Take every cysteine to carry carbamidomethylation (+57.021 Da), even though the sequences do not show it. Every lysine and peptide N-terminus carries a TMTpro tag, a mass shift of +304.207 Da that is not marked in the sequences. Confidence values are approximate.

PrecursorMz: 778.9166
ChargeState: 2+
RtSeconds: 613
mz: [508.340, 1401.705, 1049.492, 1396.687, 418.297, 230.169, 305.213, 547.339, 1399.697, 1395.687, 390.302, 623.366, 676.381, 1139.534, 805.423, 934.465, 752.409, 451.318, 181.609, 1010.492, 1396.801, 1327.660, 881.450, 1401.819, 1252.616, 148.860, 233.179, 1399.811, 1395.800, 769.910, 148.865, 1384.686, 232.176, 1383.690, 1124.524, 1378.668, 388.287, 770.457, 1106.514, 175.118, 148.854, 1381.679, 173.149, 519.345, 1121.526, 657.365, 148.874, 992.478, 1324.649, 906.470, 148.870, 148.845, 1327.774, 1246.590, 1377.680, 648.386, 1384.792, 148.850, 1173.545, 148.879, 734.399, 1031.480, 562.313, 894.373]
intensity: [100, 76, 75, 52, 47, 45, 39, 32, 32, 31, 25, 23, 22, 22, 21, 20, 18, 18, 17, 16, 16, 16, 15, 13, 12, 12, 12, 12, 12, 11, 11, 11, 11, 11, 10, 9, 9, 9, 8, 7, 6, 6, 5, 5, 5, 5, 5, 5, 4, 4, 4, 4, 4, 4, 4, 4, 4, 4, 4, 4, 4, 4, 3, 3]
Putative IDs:
* LEEEEDGK (99%)
Calculated mass: 1555.8227 Da; Share of listed intensity explained: 51%; Bond coverage: 7 of 7; From protein: DNA topoisomerase 1 (TOP1, P11387); Position in protein: 165-172; Species: Homo sapiens; Neutral mass: 1555.819 Da; Order not fixed by the main ion series: none
Fragment assignments: y1 (451.318); y2 (508.340); y3 (623.366); y4 (752.409); y5 (881.450); y6 (1010.492); y7 (1139.534); b1 (418.297); b2 (547.339); b3 (676.381); b4 (805.423); b5 (934.465); b6 (1049.492); b7 (1106.514); y4-H2O (734.399); y6-H2O (992.478); y7-H2O (1121.526); b6-H2O (1031.480); a1 (390.302); a2 (519.345); a3 (648.386); a5 (906.470); p-H2O++ (769.910); cleaved tag (305.213)

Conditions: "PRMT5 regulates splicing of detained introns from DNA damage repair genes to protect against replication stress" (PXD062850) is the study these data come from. The specimen is from Homo sapiens. Sample details: material: Merkel cell carcinoma cells. The protein sample was treated with trypsin for digestion. Fragment spectra were generated by HCD and measured on Orbitrap Eclipse.